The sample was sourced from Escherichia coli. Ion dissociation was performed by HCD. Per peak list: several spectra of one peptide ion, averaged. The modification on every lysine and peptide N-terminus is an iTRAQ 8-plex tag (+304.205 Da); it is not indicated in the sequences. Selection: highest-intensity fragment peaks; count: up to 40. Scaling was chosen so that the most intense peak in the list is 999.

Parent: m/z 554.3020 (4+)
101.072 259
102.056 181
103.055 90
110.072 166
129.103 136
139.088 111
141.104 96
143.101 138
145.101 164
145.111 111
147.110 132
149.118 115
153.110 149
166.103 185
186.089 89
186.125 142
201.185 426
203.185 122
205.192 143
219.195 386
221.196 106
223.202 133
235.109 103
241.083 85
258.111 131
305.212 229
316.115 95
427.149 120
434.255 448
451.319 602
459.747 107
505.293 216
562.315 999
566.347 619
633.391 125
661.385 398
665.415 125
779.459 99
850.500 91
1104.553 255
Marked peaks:
| m/z | ion |
|---|---|
| 101.072 | immonium Q |
| 102.056 | immonium E |
| 186.089 | internal-AN |
| 258.111 | internal-QE |
| 305.212 | whole tag |
| 316.115 | internal-EAD |
| 434.255 | b1 |
| 451.319 | y1 |
| 505.293 | b2 |
| 562.315 | b3 |
| 566.347 | y2 |
| 633.391 | a4 |
| 661.385 | b4 |
| 665.415 | y3 |
| 779.459 | y4 |
| 850.500 | y5 |
| 1104.553 | b8 |
Proposed peptide: EAGVQEADFLANVDK
Confidence: 0.99
Calculated monoisotopic mass: 2213.1789 Da
Share of listed intensity explained: 59%
Protein: Bifunctional aldehyde-alcohol dehydrogenase AdhE (adhE, P0A9Q7)
Taxon: Escherichia coli